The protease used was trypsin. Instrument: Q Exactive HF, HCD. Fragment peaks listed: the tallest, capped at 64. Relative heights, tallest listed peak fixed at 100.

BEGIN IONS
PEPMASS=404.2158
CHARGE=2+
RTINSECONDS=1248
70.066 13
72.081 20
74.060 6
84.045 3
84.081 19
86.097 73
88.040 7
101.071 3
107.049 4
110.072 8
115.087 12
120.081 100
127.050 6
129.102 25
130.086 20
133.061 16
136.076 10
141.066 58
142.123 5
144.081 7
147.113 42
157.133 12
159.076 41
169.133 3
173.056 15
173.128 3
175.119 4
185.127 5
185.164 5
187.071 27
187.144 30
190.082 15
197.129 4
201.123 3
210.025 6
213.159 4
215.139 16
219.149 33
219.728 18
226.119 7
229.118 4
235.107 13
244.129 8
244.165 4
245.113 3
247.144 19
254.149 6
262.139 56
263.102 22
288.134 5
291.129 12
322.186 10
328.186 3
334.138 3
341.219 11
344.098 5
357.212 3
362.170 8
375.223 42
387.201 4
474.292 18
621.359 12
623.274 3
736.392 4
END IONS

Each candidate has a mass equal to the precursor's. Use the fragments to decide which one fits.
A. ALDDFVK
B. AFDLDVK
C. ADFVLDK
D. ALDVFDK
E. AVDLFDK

Answer: C (ADFVLDK).

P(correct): 99%
Peak assignments: imm(V) = 72.081; imm(K-NH3) = 84.081; imm(L/I) = 86.097; imm(D) = 88.040; imm(F) = 120.081; y1-H2O = 129.102; y1-NH3 = 130.086; y1 = 147.113; a2 = 159.076; internal-VL-CO = 185.164; b2 = 187.071; internal-LD-CO = 201.123; internal-VL = 213.159; internal-FV-CO = 219.149; internal-LD = 229.118; internal-DF-CO = 235.107; y2-H2O = 244.129; y2-NH3 = 245.113; internal-FV = 247.144; y2 = 262.139; internal-DF = 263.102; internal-VLD = 328.186; b3 = 334.138; y3-H2O = 357.212; internal-DFV = 362.170; y3 = 375.223; y4 = 474.292; y5 = 621.359; y6 = 736.392